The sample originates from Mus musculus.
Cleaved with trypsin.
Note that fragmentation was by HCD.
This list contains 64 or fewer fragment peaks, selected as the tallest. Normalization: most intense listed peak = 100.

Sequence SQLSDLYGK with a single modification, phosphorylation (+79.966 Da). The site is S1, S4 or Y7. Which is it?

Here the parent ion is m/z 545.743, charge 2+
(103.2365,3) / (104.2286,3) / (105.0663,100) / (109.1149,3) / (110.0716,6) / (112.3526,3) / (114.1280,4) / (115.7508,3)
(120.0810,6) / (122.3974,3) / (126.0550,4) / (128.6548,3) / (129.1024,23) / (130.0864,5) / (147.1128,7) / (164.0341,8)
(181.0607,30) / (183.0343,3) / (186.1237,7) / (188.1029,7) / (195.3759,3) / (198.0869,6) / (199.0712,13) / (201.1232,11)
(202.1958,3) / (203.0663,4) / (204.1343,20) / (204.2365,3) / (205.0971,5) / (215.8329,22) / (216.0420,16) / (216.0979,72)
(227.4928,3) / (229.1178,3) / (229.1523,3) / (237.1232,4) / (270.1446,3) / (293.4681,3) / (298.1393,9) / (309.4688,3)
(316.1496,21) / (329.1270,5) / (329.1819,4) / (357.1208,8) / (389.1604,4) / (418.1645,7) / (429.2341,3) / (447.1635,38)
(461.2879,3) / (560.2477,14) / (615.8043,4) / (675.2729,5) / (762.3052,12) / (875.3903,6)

y3 at 447.1635, y4 at 560.2477 and y5 at 675.2729: consistent with Y7, not with S4. Looking at b2 at 216.0979, y3 at 447.1635 and y4 at 560.2477, the match is with Y7, not with S1. The modified residue is Y7: SQLSDLY[Phospho]GK.

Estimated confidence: very strong
Marked peaks: 147.1128 = y1 +K | 204.1343 = y2 +G | 447.1635 = y3 +Y[Phospho] | 560.2477 = y4 +L | 675.2729 = y5 +D | 762.3052 = y6 +S | 875.3903 = y7 +L | 216.0979 = b2 +SQ | 329.1819 = b3 +L | 129.1024 = y1-H2O | 130.0864 = y1-NH3 | 186.1237 = y2-H2O | 198.0869 = b2-H2O | 199.0712 = b2-NH3 | 188.1029 = a2 | 298.1393 = int LSD-H2O | 316.1496 = int LSD | 429.2341 = int LSDL | 216.0420 = Imm-Y(ph)